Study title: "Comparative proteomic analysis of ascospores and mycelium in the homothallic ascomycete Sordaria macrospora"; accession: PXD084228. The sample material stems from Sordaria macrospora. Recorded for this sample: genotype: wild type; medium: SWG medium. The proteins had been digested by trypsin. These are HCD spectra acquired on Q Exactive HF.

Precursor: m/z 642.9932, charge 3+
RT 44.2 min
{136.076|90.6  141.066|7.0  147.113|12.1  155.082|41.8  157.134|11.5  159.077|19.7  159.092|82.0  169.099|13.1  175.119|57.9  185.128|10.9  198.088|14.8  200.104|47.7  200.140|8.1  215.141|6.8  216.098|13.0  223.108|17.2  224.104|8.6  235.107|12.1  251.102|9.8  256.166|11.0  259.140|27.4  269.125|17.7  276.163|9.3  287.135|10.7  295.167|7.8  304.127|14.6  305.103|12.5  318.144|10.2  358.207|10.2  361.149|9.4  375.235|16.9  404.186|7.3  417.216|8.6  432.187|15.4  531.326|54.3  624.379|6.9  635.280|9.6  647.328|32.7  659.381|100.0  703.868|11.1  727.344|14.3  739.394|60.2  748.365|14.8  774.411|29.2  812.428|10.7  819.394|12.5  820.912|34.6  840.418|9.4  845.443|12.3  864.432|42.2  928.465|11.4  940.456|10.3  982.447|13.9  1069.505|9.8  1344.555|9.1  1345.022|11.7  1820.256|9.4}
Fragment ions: -
ID: unidentified
Observed mass: 1925.958 Da